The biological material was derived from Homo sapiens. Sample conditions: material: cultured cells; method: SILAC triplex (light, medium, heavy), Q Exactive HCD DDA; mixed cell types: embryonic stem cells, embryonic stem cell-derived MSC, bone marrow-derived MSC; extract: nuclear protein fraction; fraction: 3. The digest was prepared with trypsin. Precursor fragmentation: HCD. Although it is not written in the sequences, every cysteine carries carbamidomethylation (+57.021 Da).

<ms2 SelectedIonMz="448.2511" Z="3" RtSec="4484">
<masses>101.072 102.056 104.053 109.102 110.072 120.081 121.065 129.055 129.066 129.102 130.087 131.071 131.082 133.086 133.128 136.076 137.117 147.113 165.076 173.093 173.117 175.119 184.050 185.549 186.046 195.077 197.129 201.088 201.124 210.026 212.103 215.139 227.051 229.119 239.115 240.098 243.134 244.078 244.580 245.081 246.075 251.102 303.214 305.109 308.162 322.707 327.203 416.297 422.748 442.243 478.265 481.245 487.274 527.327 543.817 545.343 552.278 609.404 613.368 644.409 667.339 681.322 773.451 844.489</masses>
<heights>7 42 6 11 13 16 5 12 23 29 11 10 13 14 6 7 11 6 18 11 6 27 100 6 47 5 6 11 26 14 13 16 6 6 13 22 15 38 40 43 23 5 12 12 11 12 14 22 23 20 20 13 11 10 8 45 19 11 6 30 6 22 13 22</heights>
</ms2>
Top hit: QQLEAEVELKR
Assignment confidence: 0.99
Modified residues: none
Formula: C57H99N17O20
Precursor mass error: +4.6 ppm
Bond coverage: 9 of 10
Protein: Calmodulin-regulated spectrin-associated protein 1 (CAMSAP1, Q5T5Y3)
Order not fixed by the main ion series: none
Fragment matches: y1 at 175.119 | y2 at 303.214 | y3 at 416.297 | y4 at 545.343 | y5 at 644.409 | y5²⁺ at 322.707 | y6 at 773.451 | y7 at 844.489 | y7²⁺ at 422.748 | y8²⁺ at 487.274 | y9²⁺ at 543.817 | y4-H2O at 527.327 | y8-H2O²⁺ at 478.265 | b2-H2O at 239.115 | b2-NH3 at 240.098 | b4-H2O at 481.245 | b5-H2O at 552.278 | b6-H2O at 681.322 | a1 at 101.072 | p-H2O³⁺ at 442.243 | imm E at 102.056